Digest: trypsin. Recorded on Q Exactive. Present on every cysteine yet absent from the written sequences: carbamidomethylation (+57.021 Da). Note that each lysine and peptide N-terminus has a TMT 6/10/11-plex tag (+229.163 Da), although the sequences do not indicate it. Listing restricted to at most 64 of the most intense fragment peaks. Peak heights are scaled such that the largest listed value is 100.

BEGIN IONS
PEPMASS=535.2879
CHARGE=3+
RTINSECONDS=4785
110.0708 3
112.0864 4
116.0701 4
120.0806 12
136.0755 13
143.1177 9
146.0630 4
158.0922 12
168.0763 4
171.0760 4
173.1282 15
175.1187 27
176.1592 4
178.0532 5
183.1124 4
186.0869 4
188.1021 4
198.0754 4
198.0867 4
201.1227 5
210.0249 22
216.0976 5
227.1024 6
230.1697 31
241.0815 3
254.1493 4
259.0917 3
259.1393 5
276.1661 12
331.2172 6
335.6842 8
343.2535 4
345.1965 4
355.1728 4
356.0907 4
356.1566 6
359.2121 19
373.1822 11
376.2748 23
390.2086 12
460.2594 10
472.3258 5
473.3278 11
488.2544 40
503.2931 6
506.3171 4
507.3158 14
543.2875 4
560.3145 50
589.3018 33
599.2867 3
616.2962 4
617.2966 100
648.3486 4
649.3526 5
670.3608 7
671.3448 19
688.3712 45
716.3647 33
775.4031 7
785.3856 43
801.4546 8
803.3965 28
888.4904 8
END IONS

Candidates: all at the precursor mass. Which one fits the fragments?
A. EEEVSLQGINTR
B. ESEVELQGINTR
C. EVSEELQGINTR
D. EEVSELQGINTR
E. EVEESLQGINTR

Option A. The matched b and y ions number 13 for A, 9 for B, 9 for C, 10 for D and 11 for E.

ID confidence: confident
Ion assignments:
112.0864 R-NH3 immonium
158.0922 y1-NH3
173.1282 int(SL-CO)
175.1187 y1
183.1124 int(SL-H2O)
186.0869 int(QG)
188.1021 int(NT-CO)
198.0867 int(NT-H2O)
201.1227 int(SL)
216.0976 int(NT)
230.1697 whole tag
241.0815 int(EE-H2O)
259.0917 int(EE)
259.1393 y2-NH3
276.1661 y2
331.2172 a1
335.6842 y6-H2O^2
359.2121 b1
373.1822 y3-NH3
390.2086 y3
460.2594 a2
488.2544 b2
503.2931 y4
543.2875 y5-NH3
560.3145 y5
589.3018 a3
599.2867 b3-H2O
617.2966 b3
670.3608 y6-H2O
671.3448 y6-NH3
688.3712 y6
716.3647 b4
775.4031 a5
785.3856 b5-H2O
801.4546 y7
803.3965 b5
888.4904 y8